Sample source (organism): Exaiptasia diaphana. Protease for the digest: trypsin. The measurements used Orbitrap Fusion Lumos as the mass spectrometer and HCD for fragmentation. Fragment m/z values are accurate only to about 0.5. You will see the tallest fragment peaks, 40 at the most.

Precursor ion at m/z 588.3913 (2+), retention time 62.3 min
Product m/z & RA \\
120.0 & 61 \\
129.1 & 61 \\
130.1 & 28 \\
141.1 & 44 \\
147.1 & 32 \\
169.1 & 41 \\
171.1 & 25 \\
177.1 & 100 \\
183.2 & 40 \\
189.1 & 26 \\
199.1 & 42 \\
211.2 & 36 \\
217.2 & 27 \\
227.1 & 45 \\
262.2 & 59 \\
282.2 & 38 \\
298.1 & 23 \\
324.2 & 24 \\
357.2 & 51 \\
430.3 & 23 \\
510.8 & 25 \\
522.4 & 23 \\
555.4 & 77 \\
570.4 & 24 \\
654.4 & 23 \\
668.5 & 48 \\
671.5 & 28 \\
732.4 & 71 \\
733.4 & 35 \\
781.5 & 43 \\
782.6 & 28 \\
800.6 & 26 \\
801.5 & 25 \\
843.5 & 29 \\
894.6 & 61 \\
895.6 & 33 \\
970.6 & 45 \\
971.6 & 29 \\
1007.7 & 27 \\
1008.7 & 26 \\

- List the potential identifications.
  APLLLIPTPLK, probability 99%

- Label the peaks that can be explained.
  147.1 [y_1]; 357.2 [y_3]; 555.4 [y_5]; 668.5 [y_6]; 781.5 [y_7]; 894.6 [y_8]; 1007.7 [y_9]; 169.1 [b_2]; 282.2 [b_3]; 129.1 [y_1-H2O]; 141.1 [a_2]; 782.6 [y_7 13C]; 895.6 [y_8 13C]